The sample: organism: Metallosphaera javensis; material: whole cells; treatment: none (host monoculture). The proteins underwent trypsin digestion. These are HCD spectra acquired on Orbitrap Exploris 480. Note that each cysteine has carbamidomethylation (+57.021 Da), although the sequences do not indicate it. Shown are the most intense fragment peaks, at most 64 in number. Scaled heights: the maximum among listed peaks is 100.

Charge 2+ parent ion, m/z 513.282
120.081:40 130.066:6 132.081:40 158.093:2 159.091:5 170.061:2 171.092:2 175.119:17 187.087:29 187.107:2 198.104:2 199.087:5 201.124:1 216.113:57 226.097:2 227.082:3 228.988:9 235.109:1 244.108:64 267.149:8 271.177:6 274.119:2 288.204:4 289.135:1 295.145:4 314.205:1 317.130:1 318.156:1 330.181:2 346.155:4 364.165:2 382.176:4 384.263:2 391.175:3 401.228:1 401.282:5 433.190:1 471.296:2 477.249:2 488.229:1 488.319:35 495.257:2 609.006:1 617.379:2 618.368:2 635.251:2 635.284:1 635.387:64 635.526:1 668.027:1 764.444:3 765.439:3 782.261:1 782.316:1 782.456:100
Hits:
  GWFFSLLR: 0.99
Mods: none; Calculated mass: 1024.5494 Da; Explained intensity: 76%; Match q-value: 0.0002
Explained peaks: 782.456 (y6), 244.108 (b2), 635.387 (y5), 216.113 (a2), 120.081 (imm. F), 488.319 (y4), 175.119 (y1), 267.149 (internal FF-CO), 271.177 (y2-NH3), 159.091 (imm. W), 295.145 (internal FF), 288.204 (y2), 382.176 (internal FFS), 391.175 (b3), 764.444 (y6-H2O), 364.165 (internal FFS-H2O), 617.379 (y5-H2O), 158.093 (y1-NH3), 384.263 (y3-NH3), 471.296 (y4-NH3), 226.097 (b2-H2O), 495.257 (internal FFSL), 201.124 (internal SL), 314.205 (internal SLL), 235.109 (internal FS)